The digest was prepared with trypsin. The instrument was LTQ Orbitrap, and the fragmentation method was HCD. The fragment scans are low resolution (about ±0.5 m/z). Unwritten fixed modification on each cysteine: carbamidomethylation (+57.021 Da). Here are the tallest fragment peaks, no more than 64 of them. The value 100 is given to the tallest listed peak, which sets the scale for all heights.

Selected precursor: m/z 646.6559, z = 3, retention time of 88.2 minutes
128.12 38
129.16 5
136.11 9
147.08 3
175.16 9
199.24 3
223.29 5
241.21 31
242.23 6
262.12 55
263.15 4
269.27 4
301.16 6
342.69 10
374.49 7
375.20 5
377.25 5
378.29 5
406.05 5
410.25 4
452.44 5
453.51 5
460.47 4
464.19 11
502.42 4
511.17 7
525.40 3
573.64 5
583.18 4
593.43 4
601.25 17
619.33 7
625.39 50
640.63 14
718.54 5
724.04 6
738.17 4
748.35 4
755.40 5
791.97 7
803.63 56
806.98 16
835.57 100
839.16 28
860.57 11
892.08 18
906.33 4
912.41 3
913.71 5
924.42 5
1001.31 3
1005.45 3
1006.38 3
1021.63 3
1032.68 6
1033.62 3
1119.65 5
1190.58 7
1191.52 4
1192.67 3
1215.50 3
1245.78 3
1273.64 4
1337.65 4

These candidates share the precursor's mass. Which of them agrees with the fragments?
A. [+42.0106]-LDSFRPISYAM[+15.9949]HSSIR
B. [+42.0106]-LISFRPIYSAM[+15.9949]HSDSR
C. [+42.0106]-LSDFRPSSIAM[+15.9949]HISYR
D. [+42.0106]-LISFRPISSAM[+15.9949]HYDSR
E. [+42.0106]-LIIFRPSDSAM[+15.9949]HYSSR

B = [+42.0106]-LISFRPIYSAM[+15.9949]HSDSR. Totals of matched b and y ions: 4 for A, 24 for B, 4 for C, 11 for D and 6 for E.

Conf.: probable, 85%
Identified fragments:
y14²⁺	835.57
y2	262.12
a1	128.12
a2	241.21
b14²⁺	839.16
y15²⁺	892.08
y5	601.25
y4	464.19
y1	175.16
immonium Y	136.11
b10	1190.58
y13²⁺	791.97
y5²⁺	301.16
b8	1032.68
y3	377.25
b9	1119.65
y12²⁺	718.54
y6	748.35
b10 M+1	1191.52
y7²⁺	410.25
b11	1337.65
y8	906.33
b2	269.27
b8 M+1	1033.62